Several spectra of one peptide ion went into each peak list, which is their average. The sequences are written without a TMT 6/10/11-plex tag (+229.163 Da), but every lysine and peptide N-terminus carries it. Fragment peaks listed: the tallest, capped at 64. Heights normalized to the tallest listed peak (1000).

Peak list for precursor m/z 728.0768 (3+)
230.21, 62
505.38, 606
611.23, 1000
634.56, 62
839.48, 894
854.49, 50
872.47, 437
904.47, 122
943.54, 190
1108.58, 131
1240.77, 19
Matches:
  IINEPTAASLAYGFEK	60%
  something else	40%
Peak identities: y2+ +EK = 505.38 | y5+ +YGF = 872.47 | y6+ +A = 943.54 | b14++ = 839.48 | b15++ +E = 904.47 | y5-H2O+ = 854.49 | b9-H2O+ = 1108.58 | b10-H2O++ = 611.23

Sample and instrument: Species of origin: Zea mays. The peptide ions were fragmented by CID. MS2 resolution: low (0.5 m/z tolerance).